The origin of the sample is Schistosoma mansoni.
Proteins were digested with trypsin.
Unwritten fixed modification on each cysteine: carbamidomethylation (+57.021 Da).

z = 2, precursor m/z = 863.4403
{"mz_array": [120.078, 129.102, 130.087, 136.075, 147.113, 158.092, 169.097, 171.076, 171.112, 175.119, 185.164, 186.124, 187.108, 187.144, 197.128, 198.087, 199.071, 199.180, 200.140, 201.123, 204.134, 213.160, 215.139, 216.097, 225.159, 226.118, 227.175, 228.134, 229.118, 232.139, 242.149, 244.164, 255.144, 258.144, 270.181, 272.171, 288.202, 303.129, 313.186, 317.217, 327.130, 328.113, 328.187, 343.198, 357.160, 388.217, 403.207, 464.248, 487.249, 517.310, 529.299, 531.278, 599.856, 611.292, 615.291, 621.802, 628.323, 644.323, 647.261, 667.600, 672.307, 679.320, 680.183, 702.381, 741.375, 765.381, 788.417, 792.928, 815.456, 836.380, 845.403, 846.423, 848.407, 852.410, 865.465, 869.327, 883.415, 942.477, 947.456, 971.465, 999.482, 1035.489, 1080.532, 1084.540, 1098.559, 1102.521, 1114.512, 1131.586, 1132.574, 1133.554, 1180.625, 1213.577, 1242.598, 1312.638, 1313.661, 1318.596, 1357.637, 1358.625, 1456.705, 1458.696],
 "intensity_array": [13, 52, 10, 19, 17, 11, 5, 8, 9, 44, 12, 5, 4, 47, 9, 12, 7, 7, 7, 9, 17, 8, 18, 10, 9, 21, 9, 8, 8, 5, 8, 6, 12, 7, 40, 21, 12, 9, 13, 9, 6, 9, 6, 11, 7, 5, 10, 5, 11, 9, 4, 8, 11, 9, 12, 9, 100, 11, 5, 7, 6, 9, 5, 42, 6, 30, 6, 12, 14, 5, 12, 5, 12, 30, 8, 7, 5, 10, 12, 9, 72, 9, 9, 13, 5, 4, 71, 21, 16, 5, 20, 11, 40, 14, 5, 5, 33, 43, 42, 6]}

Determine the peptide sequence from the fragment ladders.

The precursor appears at m/z 863.4403 with charge 2+; its neutral mass is 1724.866 Da.

y ladder (C-terminus first), start = water + proton (19.018):
y1 175.119: +156.101 = R
y2 272.171: +97.052 = P
y3 403.207: +131.036 = M
y4 531.278: +128.071 = Q
y5 628.323: +97.045 = P
y6 765.381: +137.058 = H
y7 852.410: +87.029 = S
y8 999.482: +147.072 = F
y9 1114.512: +115.030 = D
y10 1242.598: +128.086 = K
y11 1357.637: +115.039 = D
y12 1456.705: +99.068 = V
From the last y ion to the whole peptide (MH+): 269.17 = maybe L/I + R; order not shown

In the b series, reading runs from the N-terminus and begins at a proton (1.007):
b ion 270.181: +269.174 = maybe L/I + R; order not shown
b ion 1098.559: +828.378 = a stretch of undetermined residues

From these steps alone: [269.174]VDKDFSHPQMPR.

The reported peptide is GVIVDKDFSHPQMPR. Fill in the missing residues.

Gap 269.174 -> GVI (269.174)
Whole peptide: calculated 1724.867 Da, measured 1724.866.

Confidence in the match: confident, 99%
Fragment annotation: 120.078 (immonium F), 129.102 (a2), 158.092 (y1-NH3), 175.119 (y1), 185.164 (internal VI-CO), 213.160 (internal VI), 226.118 (internal PQ), 255.144 (y2-NH3), 270.181 (b3), 272.171 (y2), 328.187 (internal IVD), 343.198 (internal VDK), 357.160 (internal PQM), 403.207 (y3), 531.278 (y4), 611.292 (y5-NH3), 621.802 (y10++), 628.323 (y5), 679.320 (y11++), 765.381 (y6), 852.410 (y7), 999.482 (y8), 1080.532 (b10-H2O), 1098.559 (b10), 1114.512 (y9), 1242.598 (y10), 1357.637 (y11), 1456.705 (y12)